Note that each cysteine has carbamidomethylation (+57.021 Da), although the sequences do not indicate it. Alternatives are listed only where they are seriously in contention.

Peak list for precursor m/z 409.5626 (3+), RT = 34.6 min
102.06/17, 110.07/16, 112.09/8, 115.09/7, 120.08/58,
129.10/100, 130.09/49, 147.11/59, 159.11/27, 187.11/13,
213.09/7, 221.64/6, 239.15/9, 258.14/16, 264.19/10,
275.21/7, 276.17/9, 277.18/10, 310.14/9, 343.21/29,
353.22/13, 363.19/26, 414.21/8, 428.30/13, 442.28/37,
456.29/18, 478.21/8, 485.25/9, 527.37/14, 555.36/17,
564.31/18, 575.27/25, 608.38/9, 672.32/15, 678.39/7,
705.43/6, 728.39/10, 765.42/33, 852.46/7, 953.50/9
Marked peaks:
147.11  y1 +K
363.19  y3 +SE
478.21  y4 +D
575.27  y5 +P
672.32  y6 +P
564.31  y10++
187.11  b2 +VS
442.28  b4 +VR
221.64  b4++
555.36  b5 +I
129.10  y1-H2O
130.09  y1-NH3
258.14  y2-H2O
159.11  a2
527.37  a5
213.09  internal PD
310.14  internal PPD
343.21  internal SVR
456.29  internal SVRI
102.06  immonium E
112.09  immonium R-NH3
Best candidate: VSVRIPPDSEK [secure, 99%]
Chemical formula: C53H91N15O18; Calculated mass: 1225.6667 Da; Explained intensity: 67%; Bond coverage: 8 of 10; From protein: Vigilin (Hdlbp, Q8VDJ3); Species: Mus musculus; Order not fixed by the main ion series: V3-R4, S9-E10

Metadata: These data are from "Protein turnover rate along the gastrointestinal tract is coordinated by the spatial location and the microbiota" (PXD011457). Taxon: Mus musculus. Sample conditions: fraction: SAX fraction pH 11. The protease used was trypsin. Fragmentation was carried out by HCD.